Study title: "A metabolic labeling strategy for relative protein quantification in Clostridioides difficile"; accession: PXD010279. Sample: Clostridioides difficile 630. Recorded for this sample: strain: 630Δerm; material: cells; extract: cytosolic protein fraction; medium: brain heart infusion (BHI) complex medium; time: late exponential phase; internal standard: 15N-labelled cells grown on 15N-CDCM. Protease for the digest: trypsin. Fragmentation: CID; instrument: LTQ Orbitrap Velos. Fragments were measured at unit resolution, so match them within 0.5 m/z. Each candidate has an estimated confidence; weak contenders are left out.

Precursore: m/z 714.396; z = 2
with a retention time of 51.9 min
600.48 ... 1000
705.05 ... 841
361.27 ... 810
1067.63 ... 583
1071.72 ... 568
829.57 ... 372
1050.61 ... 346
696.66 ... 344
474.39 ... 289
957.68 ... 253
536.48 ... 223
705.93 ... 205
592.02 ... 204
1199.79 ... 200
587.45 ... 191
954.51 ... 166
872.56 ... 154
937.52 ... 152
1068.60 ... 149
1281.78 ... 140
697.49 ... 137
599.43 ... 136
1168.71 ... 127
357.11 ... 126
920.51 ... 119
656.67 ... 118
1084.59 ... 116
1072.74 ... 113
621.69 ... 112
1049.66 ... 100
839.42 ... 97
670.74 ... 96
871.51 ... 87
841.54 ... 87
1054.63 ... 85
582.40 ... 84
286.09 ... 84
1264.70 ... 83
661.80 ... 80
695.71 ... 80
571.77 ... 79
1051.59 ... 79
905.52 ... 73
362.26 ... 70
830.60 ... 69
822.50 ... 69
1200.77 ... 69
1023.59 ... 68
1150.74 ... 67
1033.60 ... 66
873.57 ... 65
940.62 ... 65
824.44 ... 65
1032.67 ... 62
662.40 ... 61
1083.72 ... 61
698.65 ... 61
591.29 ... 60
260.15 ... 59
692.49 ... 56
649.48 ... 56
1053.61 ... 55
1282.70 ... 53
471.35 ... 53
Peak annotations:
260.15: y2
286.09: b3
357.11: b4
361.27: y3
362.26: y3 M+1
471.35: b5
474.39: y4
536.48: y9^2
582.40: b6-NH3
587.45: y5
599.43: b6
600.48: y11^2
705.05: p-H2O^2
824.44: b8-NH3
829.57: y7
830.60: y7 M+1
841.54: b8
937.52: b9-NH3
940.62: y8-NH3
954.51: b9
957.68: y8
1049.66: b10-H2O
1050.61: b10-NH3
1051.59: b10-NH3 M+1
1053.61: y9-H2O
1054.63: y9-NH3
1067.63: b10
1068.60: b10 M+1
1071.72: y9
1072.74: y9 M+1
1150.74: b11-H2O
1168.71: b11
1199.79: y11
1200.77: y11 M+1
1264.70: b12-NH3
1281.78: b12
1282.70: b12 M+1
Putative peptide: DIGANQNQLITLK - near certain
Modified residues: none | Chemical formula: C61H106N18O21 | Share of listed intensity explained: 74% | Backbone bonds with an ion: 10 of 12 | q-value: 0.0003 | Stretches of unproven order: D1-I2, N7-Q8